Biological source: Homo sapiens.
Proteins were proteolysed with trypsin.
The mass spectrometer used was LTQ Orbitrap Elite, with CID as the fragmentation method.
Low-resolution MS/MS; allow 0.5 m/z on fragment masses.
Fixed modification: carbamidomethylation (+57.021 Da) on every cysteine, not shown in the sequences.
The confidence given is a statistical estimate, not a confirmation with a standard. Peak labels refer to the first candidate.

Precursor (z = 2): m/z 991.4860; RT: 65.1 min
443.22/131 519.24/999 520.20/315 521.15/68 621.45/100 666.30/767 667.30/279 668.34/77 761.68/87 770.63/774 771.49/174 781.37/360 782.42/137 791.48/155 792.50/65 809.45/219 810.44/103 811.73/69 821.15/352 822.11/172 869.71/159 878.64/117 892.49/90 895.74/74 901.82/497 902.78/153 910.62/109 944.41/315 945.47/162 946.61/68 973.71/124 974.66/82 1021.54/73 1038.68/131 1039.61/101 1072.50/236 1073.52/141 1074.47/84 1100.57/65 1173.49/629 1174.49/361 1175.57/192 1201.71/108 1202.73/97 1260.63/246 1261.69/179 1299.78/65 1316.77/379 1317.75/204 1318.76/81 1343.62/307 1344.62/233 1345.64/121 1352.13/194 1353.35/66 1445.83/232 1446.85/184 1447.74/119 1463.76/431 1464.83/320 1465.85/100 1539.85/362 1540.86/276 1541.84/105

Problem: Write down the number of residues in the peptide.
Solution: 16 residues in total.

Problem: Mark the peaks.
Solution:
519.24 y4
666.30 y5
781.37 y6
944.41 y7
1072.50 y8
1173.49 y9
1343.62 y10
1539.85 y12
770.63 y12^2+
821.15 y13^2+
878.64 y14^2+
443.22 b4
809.45 b7
910.62 b8
1038.68 b9
1201.71 b10
1316.77 b11
1463.76 b12
621.45 b6-18
791.48 b7-18
892.49 b8-18
1021.54 b9-17
1299.78 b11-17
1445.83 b12-18
520.20 y4 isotope
667.30 y5 isotope
782.42 y6 isotope
810.44 b7 isotope
945.47 y7 isotope
1039.61 b9 isotope
1073.52 y8 isotope
1174.49 y9 isotope
1202.73 b10 isotope
1317.75 b11 isotope
1344.62 y10 isotope
1446.85 b12-18 isotope
1464.83 b12 isotope
1540.86 y12 isotope

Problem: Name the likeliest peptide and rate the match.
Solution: LLDTPVK[Acetyl]TQYDFPSCR, probability 99%

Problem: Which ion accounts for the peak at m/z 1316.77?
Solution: The peak at m/z 1316.77 comes from b11, that is, the first 11 residues (LLDTPVKTQYD), charge 1+.

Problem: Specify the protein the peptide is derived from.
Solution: Methylcytosine dioxygenase TET2 (TET2, Q6N021), residues 1119 to 1134.